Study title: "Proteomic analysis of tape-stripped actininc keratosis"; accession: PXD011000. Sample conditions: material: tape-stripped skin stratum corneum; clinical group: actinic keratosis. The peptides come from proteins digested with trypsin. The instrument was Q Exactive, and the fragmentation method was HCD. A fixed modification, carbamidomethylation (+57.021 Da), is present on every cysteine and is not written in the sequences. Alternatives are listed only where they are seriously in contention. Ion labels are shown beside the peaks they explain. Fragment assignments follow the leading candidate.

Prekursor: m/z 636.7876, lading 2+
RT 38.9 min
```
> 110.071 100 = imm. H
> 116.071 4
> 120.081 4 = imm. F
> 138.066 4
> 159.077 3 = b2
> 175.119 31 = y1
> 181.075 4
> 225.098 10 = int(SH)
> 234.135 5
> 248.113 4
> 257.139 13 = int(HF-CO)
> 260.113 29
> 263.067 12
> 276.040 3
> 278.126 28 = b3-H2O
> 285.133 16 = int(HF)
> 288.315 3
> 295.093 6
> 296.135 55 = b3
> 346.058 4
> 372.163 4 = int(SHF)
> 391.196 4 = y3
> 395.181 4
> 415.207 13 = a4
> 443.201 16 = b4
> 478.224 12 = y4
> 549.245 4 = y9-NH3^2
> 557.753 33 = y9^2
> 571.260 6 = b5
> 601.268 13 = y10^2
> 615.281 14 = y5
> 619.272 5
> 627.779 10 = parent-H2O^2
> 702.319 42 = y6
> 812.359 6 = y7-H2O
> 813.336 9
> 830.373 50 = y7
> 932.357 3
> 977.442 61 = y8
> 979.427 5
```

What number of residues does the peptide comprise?
Residue count: 11.

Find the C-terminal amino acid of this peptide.
It is arginine (R).

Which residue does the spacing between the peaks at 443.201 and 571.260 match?
The gap comes to 128.059. The residue that fits is glutamine (Q), residue mass 128.059.

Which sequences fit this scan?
{"ASHFQSHSSER": "secure"}